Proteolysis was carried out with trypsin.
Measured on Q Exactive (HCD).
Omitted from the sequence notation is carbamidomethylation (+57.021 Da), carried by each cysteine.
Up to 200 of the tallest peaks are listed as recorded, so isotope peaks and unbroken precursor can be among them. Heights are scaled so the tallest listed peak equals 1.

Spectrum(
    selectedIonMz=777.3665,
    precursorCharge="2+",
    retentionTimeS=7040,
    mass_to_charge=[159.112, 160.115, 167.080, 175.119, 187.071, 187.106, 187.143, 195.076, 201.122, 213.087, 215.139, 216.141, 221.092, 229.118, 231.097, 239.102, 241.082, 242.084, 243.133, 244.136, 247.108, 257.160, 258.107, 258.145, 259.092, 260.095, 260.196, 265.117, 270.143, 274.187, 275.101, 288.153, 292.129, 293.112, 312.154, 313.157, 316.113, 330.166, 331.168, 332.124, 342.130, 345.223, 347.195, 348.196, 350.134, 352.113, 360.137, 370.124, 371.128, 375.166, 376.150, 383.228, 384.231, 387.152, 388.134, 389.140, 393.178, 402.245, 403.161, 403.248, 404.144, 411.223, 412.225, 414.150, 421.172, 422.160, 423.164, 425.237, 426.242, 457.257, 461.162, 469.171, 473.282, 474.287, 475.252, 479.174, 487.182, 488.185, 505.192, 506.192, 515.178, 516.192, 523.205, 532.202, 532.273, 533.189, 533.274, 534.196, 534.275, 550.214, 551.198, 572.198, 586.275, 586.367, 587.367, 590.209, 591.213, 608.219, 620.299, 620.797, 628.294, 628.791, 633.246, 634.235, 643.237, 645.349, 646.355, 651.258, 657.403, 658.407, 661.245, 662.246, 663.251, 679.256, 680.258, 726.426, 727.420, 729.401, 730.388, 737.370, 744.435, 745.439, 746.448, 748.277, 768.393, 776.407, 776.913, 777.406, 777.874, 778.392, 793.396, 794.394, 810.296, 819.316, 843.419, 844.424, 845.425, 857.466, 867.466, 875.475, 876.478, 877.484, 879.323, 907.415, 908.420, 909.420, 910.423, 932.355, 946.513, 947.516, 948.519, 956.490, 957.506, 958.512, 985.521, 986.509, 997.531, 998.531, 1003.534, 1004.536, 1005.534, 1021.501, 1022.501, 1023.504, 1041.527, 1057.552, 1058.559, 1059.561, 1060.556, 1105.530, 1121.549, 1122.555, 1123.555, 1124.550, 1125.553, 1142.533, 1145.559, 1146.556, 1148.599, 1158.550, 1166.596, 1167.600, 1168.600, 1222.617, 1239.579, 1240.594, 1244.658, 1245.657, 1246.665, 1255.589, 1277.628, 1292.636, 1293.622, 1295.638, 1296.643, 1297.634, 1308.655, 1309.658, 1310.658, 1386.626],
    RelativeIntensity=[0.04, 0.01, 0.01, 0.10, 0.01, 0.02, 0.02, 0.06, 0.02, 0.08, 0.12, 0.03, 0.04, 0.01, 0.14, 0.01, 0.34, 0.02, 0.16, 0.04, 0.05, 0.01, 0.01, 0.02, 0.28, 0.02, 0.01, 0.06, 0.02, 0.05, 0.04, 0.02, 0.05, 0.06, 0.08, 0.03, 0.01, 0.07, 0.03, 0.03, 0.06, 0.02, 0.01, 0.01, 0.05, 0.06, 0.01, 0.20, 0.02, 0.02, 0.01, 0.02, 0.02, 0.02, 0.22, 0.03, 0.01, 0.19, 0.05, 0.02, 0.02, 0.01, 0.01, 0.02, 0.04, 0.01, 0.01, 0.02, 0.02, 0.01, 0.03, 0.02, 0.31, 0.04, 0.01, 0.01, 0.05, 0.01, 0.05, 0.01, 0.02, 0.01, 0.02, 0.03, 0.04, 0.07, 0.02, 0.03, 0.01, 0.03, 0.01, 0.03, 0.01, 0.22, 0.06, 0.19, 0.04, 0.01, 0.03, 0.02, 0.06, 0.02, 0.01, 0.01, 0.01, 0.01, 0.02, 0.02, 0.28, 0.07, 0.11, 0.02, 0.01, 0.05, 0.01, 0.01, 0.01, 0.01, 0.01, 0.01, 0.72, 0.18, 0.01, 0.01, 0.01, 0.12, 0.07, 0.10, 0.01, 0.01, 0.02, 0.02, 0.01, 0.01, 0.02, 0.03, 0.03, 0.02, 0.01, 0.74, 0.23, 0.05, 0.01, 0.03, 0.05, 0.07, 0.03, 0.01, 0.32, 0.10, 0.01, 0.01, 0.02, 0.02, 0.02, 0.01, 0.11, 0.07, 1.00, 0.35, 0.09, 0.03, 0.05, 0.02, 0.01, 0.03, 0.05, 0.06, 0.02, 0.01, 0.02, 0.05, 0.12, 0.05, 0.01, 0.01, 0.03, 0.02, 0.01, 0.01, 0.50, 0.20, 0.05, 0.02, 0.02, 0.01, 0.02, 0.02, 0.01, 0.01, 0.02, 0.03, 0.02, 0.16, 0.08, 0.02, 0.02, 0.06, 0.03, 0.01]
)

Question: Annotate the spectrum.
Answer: 175.119: y1; 221.092: int. YG; 231.097: a2; 241.082: b2-H2O; 242.084: b2-H2O isotope; 257.160: y2-NH3; 259.092: b2; 260.095: b2 isotope; 265.117: int. EY-CO; 274.187: y2; 275.101: int. EY-H2O; 292.129: int. YGA; 293.112: int. EY; 332.124: int. EYG-H2O; 345.223: y3; 350.134: int. EYG; 360.137: a3; 370.124: b3-H2O; 371.128: b3-H2O isotope; 388.134: b3; 389.140: b3 isotope; 402.245: y4; 403.248: y4 isotope; 421.172: int. EYGA; 473.282: y5; 474.287: y5 isotope; 479.174: int. EEYG; 523.205: a4; 533.189: b4-H2O; 534.196: b4-H2O isotope; 551.198: b4; 586.367: y6; 587.367: y6 isotope; 590.209: b5-H2O; 591.213: b5-H2O isotope; 608.219: b5; 651.258: a6; 657.403: y7; 658.407: y7 isotope; 661.245: b6-H2O; 662.246: b6-H2O isotope; 663.251: b6-H2O 2nd isotope; 679.256: b6; 680.258: b6 isotope; 726.426: y8-H2O; 744.435: y8; 745.439: y8 isotope; 746.448: y8 2nd isotope; 810.296: b7; 857.466: y9-H2O; 875.475: y9; 876.478: y9 isotope; 877.484: y9 2nd isotope; 879.323: b8-H2O; 946.513: y10; 947.516: y10 isotope; 948.519: y10 2nd isotope; 985.521: y11-H2O; 986.509: y11-NH3; 1003.534: y11; 1004.536: y11 isotope; 1005.534: y11 2nd isotope; 1166.596: y12; 1167.600: y12 isotope; 1168.600: y12 2nd isotope; 1277.628: y13-H2O; 1295.638: y13; 1296.643: y13 isotope

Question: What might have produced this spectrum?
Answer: EEEYGAMSAIAGAVR - secure

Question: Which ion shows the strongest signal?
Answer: The peak at m/z 1003.534 belongs to y11, i.e. the last 11 residues (GAMSAIAGAVR), charge 1+.